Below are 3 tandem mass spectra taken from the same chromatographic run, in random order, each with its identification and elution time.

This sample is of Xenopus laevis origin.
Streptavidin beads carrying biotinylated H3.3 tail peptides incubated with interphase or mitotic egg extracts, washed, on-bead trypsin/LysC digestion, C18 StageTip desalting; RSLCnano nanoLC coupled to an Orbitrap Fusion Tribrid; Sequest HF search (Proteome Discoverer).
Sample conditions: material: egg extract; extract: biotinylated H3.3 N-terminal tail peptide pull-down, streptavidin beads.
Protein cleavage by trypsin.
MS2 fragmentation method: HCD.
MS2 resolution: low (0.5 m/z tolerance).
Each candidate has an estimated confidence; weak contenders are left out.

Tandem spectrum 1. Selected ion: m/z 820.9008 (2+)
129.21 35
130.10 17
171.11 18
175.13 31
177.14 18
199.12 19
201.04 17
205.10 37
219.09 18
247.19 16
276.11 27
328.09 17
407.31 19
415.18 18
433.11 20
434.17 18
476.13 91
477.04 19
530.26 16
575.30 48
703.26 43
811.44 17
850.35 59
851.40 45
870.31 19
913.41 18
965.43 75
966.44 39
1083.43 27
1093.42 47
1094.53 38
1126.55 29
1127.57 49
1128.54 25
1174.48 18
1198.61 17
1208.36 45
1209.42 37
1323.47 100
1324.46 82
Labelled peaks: {"y1": 175.13, "a2": 177.14, "b2": 205.10, "y2": 276.11, "b4-18": 415.18, "b4": 433.11, "y4": 476.13, "y4 13C": 477.04, "b5-18": 530.26, "y5": 575.30, "y6": 703.26, "y7": 850.35, "y8": 965.43, "y8 13C": 966.44, "y9": 1093.42, "y9 13C": 1094.53, "y10": 1208.36, "y10 13C": 1209.42, "y11": 1323.47, "y11 13C": 1324.46}
Proposed peptide: FGIDDQDFQVSLTR
Certainty: 0.99
tR = 88.3 min

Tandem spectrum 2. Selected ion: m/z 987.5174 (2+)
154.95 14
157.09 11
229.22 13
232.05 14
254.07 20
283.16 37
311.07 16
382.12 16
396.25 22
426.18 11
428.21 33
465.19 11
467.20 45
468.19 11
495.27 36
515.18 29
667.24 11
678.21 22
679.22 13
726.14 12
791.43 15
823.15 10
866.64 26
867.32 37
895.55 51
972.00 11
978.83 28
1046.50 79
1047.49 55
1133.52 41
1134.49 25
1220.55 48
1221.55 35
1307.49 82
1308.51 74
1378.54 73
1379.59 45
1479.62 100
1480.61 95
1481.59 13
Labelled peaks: {"a2": 157.09, "y2": 232.05, "a4": 311.07, "b5": 396.25, "y4": 428.21, "a6": 467.20, "b6": 495.27, "y5": 515.18, "b8": 667.24, "y6": 678.21, "y7": 791.43, "y18^2": 867.32, "y19^2": 895.55, "y10": 1046.50, "y10 13C": 1047.49, "y11": 1133.52, "y11 13C": 1134.49, "y12": 1220.55, "y12 13C": 1221.55, "y13": 1307.49, "y13 13C": 1308.51, "y14": 1378.54, "y14 13C": 1379.59, "y15": 1479.62, "y15 13C": 1480.61}
Proposed peptide: ALGPGVTASSSPSALYSPVGR
Certainty: 0.99
tR = 66.2 min

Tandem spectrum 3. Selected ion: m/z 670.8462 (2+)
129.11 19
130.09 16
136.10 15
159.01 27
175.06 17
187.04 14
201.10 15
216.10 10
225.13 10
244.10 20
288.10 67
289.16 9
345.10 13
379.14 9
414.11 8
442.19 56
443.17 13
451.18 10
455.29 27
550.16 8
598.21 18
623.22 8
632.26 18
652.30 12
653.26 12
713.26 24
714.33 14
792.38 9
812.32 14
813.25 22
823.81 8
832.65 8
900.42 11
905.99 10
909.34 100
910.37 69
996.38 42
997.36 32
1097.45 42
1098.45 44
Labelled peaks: {"imm(Y)": 136.10, "y1": 175.06, "a3": 216.10, "b3": 244.10, "y2": 288.10, "b4": 345.10, "b5-18": 414.11, "y7^2": 455.29, "y4": 550.16, "y5": 713.26, "y5 13C": 714.33, "y6": 812.32, "y7": 909.34, "y7 13C": 910.37, "y8": 996.38, "y8 13C": 997.36, "y9": 1097.45}
Proposed peptide: SGVTSPVYFDLR
Certainty: 0.99
tR = 70.2 min